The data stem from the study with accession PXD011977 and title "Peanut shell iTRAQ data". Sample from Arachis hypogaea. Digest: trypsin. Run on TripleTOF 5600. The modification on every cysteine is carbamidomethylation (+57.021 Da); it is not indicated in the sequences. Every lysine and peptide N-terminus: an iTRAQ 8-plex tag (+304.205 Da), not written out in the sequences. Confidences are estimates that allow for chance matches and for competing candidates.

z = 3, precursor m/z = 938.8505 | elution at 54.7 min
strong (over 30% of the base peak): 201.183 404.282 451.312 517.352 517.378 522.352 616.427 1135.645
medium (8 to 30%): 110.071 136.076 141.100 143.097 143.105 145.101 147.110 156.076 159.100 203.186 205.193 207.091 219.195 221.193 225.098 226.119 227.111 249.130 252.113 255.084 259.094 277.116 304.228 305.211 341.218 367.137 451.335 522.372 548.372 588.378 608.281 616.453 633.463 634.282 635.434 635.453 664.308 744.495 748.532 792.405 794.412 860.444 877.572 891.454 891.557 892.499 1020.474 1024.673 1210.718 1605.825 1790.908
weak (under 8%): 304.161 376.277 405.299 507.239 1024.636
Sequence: VLVQFEDFAN(deam)HNAFELLAK
Match confidence: 50%
Other candidates: VLVQFEDFANHN(deam)AFELLAK 45%
The peaks do not settle the modification site.
Peak annotations, taking the likeliest candidate: 110.071 = Imm-H, 305.211 = intact tag, 341.218 = internal LVQ, 367.137 = internal N(deam)HN, 404.282 = b1, 451.312 = y1, 522.352 = y2, 616.427 = b3, 635.434 = y3, 744.495 = b4, 748.532 = y4, 794.412 = b11-H2O 2+, 860.444 = b12 2+, 877.572 = y5, 891.557 = b5, 1024.636 = y6, 1135.645 = b7, 1605.825 = b11, 1790.908 = b13